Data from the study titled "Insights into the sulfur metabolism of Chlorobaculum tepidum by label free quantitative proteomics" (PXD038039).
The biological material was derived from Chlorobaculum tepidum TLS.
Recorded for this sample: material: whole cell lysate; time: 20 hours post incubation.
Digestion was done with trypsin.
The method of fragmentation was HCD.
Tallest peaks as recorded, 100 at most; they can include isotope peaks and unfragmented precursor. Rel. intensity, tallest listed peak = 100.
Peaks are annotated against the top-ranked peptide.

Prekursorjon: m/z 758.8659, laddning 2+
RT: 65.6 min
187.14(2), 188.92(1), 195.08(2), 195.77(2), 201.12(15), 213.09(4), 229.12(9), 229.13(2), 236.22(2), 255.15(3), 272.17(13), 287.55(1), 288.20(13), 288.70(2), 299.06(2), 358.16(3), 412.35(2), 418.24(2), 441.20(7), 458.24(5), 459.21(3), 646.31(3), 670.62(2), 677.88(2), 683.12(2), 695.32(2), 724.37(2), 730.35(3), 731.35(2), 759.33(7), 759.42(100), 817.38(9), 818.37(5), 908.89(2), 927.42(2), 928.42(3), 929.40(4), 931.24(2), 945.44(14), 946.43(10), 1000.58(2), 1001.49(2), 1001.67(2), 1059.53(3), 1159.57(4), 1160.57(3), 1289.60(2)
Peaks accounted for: a(2) (201.12) | b(2) (229.12) | y(2)-NH3 (255.15) | y(2) (272.17) | b(3) (358.16) | b(4)-H2O (441.20) | y(4) (458.24) | b(4) (459.21) | y(7) (730.35) | y(8) (817.38) | y(11) (1159.57) | y(11) isotope (1160.57)
Top candidate: DIETIQSSANGEPR
Chance of being right: 99%
Other possibilities: none
Molecular formula: C61H101N19O26; Theoretical neutral mass: 1515.7165 Da; Mass error: +0.5 ppm; Explained intensity: 27%; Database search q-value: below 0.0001; Species: Chlorobaculum tepidum; Order taken from the database: D1-I2, I5-Q6, S8-N10, G11-E12, P13-R14